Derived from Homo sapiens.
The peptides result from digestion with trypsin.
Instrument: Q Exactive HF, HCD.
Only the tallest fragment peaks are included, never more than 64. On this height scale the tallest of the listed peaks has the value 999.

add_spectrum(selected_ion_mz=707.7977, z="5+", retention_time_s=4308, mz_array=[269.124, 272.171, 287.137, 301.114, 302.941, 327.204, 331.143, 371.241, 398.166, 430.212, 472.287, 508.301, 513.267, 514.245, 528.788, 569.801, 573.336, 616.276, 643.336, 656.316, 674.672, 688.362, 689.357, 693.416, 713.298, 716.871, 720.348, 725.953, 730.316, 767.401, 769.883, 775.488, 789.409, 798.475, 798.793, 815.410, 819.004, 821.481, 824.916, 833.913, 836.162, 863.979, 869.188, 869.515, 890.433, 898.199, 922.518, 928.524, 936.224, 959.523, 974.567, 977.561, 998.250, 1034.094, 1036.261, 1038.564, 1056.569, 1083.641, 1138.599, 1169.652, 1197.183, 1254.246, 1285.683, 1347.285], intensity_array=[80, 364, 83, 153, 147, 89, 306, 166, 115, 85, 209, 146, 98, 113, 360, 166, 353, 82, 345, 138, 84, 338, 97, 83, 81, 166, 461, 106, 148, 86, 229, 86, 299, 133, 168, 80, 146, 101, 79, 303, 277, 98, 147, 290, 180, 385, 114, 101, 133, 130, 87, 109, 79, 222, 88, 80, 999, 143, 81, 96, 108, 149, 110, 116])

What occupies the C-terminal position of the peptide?
Arginine, symbol R.

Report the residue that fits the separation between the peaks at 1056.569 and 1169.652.
A difference of 113.083 is observed; it matches leucine or isoleucine (L/I), residue mass 113.084.

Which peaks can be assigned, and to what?
272.171: y2
301.114: int DAN
327.204: int VLN
331.143: b3
371.241: y3
430.212: b4
472.287: y4
528.788: y10++
573.336: y5
616.276: b6
688.362: y6
713.298: b7-NH3
730.316: b7
789.409: y7
798.475: y22+++
836.162: y23+++
863.979: y16++
869.188: y24+++
869.515: y24+++ isotope
898.199: y25+++
959.523: y9
977.561: y18++
1034.094: y19++
1038.564: y10-H2O
1056.569: y10
1083.641: y20++
1169.652: y11
1197.183: y22++

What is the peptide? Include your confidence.
GC(+57.02)IVDANLSVLNLVIVKKGEKDIPGLTDTTVPR
Estimated probability: 99%

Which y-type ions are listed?
y2, y3, y4, y5, y6, y7, y9, y10, y11, y16, y18, y19, y20, y22, y23, y24 and y25.